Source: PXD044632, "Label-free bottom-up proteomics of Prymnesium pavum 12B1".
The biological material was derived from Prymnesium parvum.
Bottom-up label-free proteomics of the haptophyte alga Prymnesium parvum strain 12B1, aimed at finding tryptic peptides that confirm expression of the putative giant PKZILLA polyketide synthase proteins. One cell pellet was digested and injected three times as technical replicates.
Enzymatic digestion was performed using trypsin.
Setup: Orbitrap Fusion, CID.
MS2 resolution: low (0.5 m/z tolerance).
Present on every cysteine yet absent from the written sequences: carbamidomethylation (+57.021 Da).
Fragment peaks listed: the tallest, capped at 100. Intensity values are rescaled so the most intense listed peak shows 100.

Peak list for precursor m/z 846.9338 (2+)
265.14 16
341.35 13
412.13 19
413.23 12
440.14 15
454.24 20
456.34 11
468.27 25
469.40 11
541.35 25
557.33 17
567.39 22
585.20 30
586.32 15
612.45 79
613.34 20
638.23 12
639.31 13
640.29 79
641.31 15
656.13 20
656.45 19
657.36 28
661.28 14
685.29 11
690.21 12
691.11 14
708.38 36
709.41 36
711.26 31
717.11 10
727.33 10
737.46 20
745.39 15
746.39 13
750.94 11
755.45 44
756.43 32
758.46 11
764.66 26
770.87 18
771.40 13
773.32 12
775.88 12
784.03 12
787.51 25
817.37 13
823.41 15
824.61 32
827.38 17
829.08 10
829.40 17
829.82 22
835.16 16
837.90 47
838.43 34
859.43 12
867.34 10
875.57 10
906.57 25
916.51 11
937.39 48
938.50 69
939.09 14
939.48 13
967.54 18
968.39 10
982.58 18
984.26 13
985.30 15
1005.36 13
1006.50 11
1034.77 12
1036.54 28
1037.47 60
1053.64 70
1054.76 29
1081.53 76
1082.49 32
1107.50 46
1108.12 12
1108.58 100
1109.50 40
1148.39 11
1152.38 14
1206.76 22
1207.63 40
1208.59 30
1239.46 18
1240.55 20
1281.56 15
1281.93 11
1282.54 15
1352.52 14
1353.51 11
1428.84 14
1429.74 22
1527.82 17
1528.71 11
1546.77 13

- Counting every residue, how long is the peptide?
  Length: 16 residues.

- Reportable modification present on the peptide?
  Yes, the peptide carries oxidation on M16.

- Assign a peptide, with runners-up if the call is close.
  1. KVIISAPSADAPMFVM[Oxidation] (secure, 99%)

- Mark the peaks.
  y5: 640.29
b6: 612.45
y10: 1081.53
b11: 1053.64
precursor-H2O²⁺: 837.90
b7: 709.41
y10 isotope: 1082.49
y6: 711.26
b11 isotope: 1054.76
b11-NH3: 1036.54
b5: 541.35
b6 isotope: 613.34
b4: 454.24
y3: 412.13
y12: 1239.46
b10: 982.58
b15: 1527.82
y2: 265.14
y5 isotope: 641.31
y13: 1352.52
b14: 1428.84
b3: 341.35
y15-H2O: 1546.77
b15 isotope: 1528.71
y13 isotope: 1353.51

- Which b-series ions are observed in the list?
  b3, b4, b5, b6, b7, b10, b11, b14 and b15.

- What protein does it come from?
  Glyceraldehyde-3-phosphate dehydrogenase (AB1Y20_022089, A0AB34JHZ5), residues 118 to 133; number of other genes with the same peptide: 1.